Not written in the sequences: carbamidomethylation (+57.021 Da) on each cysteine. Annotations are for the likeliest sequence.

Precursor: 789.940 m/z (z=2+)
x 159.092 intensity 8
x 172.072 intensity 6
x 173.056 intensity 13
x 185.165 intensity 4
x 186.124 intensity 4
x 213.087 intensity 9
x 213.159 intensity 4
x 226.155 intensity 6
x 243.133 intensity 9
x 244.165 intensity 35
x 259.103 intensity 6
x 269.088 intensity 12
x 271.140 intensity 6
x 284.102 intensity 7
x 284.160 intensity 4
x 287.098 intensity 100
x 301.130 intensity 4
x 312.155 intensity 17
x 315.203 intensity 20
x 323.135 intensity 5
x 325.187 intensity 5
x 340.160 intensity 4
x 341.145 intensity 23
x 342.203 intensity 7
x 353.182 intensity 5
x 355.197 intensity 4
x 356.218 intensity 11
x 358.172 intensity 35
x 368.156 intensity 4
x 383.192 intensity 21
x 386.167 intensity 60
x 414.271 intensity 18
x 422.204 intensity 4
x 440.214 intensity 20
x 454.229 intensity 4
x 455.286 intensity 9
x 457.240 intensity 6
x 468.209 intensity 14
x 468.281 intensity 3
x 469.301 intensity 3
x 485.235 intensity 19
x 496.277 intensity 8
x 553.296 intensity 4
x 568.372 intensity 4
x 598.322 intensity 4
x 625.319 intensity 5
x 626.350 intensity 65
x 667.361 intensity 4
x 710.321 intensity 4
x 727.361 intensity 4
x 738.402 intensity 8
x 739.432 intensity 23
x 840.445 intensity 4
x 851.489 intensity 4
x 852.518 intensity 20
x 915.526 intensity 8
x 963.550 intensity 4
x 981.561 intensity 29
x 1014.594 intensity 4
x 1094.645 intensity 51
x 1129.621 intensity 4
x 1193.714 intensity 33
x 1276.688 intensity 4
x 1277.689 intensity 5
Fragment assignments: y2 244.165; y3 315.203; y4 414.271; y6 626.350; y7 739.432; y8 852.518; y9 981.561; y10 1094.645; y11 1193.714; b2 173.056; b3 287.098; b4 386.167; b5 485.235; b6 598.322; b7 727.361; b8 840.445; y2-H2O 226.155; y9-H2O 963.550; b3-H2O 269.088; b4-H2O 368.156; b5-NH3 468.209; a3 259.103; a4 358.172; a5 457.240; int GN 172.072; int VI-CO 185.165; int PD 213.087; int VI 213.159; int IE 243.133; int GNV 271.140; int PDV 312.155; int VIE 342.203; int IEL 356.218; int PDVA 383.192; int VIEL 455.286; int IELL 469.301
Possible sequences:
#1 DGNVVIELLPDVAPK (99%)
Theoretical neutral mass: 1577.8665 Da; Share of listed intensity explained: 80%; Bond coverage: 11 of 14; From protein: Peptidyl-prolyl cis-trans isomerase (SPO2234, Q5LR95); Residues: 17-31; Organism: Ruegeria pomeroyi; Order not shown by the fragments: D1-G2, P10-D11, P14-K15

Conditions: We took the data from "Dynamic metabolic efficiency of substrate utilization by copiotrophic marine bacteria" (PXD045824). Species listed for the study: Alteromonas macleodii and Ruegeria pomeroyi DSS-3. Sample conditions: strain: DSS-3; material: cells; medium: acetate. Proteolysis: trypsin. The mass spectrometer was Orbitrap Fusion.